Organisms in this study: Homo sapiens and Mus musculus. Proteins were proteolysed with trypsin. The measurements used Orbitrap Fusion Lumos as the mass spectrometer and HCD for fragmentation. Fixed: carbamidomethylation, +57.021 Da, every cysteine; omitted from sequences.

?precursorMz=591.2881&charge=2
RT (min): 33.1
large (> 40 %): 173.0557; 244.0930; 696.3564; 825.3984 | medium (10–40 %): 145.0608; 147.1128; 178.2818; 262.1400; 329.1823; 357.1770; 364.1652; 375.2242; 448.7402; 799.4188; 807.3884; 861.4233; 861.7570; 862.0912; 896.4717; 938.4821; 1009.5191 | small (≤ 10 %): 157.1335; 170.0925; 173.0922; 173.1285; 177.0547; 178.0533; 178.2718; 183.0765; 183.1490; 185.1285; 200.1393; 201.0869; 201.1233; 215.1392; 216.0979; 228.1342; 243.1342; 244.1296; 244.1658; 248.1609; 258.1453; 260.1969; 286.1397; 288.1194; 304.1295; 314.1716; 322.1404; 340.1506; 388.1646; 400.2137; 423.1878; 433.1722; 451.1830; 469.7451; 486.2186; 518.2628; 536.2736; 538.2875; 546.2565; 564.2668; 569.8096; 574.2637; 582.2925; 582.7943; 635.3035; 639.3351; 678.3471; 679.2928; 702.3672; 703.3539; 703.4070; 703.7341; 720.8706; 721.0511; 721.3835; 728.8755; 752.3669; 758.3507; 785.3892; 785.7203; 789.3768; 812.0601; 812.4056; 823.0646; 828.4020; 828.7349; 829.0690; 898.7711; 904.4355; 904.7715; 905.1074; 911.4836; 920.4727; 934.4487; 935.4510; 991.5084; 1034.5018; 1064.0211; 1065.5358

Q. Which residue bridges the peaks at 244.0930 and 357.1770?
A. Between the peaks lies a gap of 113.0840, matching leucine or isoleucine (L/I), for which the residue mass is 113.0841.

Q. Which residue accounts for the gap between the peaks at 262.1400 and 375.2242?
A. The interval measures 113.0842 and matches leucine or isoleucine (L/I), residue mass 113.0841.

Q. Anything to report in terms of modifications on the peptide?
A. Yes, this peptide has carbamylation on the N-terminus.

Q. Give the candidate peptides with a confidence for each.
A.
#1 (carb)-EAIEGTYIDK, probability 0.90

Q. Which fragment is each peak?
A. 145.06 = a1, 147.11 = y1, 157.13 = int. AI-CO, 173.06 = b1, 185.13 = int. AI, 215.14 = int. IE-CO, 216.10 = a2, 243.13 = int. IE, 244.09 = b2, 244.13 = y2-H2O, 262.14 = y2, 288.12 = int. EGT, 304.13 = int. GTY-H2O, 314.17 = int. AIE, 322.14 = int. GTY, 329.18 = a3, 357.18 = b3, 375.22 = y3, 451.18 = int. EGTY, 469.75 = y8(2+), 486.22 = b4, 538.29 = y4, 639.34 = y5, 678.35 = y6-H2O, 696.36 = y6, 807.39 = y7-H2O, 825.40 = y7, 920.47 = y8-H2O, 938.48 = y8, 991.51 = y9-H2O, 1009.52 = y9

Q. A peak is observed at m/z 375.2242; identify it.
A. The signal at m/z 375.2242 corresponds to y3, namely the last 3 residues (IDK), charge 1+.

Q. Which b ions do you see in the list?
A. b1, b2, b3 and b4.